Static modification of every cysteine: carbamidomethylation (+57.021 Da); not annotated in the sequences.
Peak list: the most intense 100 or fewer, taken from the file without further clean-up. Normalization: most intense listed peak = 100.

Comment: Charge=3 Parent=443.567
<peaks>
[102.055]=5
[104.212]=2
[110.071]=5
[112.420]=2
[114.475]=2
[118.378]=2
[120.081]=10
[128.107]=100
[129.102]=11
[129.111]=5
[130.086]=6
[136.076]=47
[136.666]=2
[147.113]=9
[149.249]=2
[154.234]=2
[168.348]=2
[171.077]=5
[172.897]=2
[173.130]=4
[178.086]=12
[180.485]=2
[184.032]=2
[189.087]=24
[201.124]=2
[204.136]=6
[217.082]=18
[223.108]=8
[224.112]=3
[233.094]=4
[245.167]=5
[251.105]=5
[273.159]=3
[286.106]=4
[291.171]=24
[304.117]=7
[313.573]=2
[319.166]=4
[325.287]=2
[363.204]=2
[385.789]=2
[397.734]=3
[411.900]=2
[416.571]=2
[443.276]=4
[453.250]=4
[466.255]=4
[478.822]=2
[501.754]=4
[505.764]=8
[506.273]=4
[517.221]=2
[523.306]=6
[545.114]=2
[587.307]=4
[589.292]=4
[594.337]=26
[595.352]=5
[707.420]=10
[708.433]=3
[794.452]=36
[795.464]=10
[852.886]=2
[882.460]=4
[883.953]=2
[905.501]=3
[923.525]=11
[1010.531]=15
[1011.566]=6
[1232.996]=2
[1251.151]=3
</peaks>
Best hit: [Acetyl]-LYSESLARYGK
Est. probability: 99%
Formula: C60H93N15O19; Theoretical neutral mass: 1327.6772 Da; Explained intensity: 75%; Cleavages seen: 8 of 10; Neutral mass: 1327.679 Da
What each peak is: y1 at 147.113 | y2 at 204.136 | y4 at 523.306 | y5 at 594.337 | y6 at 707.420 | y7 at 794.452 | y7++ at 397.734 | y9 at 1010.531 | y9++ at 505.764 | y10++ at 587.307 | b2 at 319.166 | y1-H2O at 129.102 | y1-NH3 at 130.086 | y4-NH3 at 506.273 | y8-H2O at 905.501 | y8-H2O++ at 453.250 | b4-H2O at 517.221 | a1 at 128.107 | a2 at 291.171 | int(SL-CO) at 173.130 | int(SE-CO) at 189.087 | int(SL) at 201.124 | int(SE) at 217.082 | int(YS-CO) at 223.108 | int(YS-H2O) at 233.094 | int(YS) at 251.105 | int(SES-H2O) at 286.106 | int(SES) at 304.117 | Imm-E at 102.055 | Imm-Y at 136.076 | a1 M+1 at 129.111 | int(YS-CO) M+1 at 224.112

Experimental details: The sample material stems from Homo sapiens. Protease for the digest: trypsin. Fragmentation | HCD.